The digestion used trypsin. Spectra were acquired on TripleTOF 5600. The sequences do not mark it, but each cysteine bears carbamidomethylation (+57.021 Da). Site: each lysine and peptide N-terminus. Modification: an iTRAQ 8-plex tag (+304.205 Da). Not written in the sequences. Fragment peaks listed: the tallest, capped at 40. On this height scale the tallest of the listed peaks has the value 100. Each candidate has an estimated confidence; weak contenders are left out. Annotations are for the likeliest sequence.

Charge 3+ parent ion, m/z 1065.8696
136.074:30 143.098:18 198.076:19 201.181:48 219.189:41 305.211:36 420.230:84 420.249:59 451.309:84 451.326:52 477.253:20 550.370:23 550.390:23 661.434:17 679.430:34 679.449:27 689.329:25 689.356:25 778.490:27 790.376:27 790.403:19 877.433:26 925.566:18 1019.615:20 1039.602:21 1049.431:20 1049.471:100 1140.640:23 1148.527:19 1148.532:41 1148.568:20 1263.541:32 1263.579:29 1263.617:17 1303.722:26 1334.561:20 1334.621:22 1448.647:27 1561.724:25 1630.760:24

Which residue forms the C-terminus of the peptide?
K = lysine.

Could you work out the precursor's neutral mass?
3194.587 Da, from (m/z − 1.00728) × 3.

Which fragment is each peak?
451.33 -> y1 +K; 550.39 -> y2 +V; 679.43 -> y3 +E; 778.49 -> y4 +V; 925.57 -> y5 +F; 1039.60 -> y6 +N; 1140.64 -> y7 +T; 1303.72 -> y8 +Y; 477.25 -> b2 +N(+0.98)G; 689.33 -> b4 +PD; 790.38 -> b5 +T; 877.43 -> b6 +S; 1049.47 -> b8 +GD; 1148.53 -> b9 +V; 1263.58 -> b10 +D; 1334.62 -> b11 +A; 1448.65 -> b12 +N; 1561.72 -> b13 +L; 1630.76 -> b14-H2O; 136.07 -> imm. Y; 305.21 -> cleaved tag

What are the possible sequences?
N(+0.98)GPDTSGDVDANLSLMYTNFVEVK
Confidence: confident
Next best: -

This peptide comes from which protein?
Tyrosinase copper-binding domain-containing protein (Ahy_A03g011634, A0A445DRA1), residues 264 to 287; it is shared, with other genes numbering 1.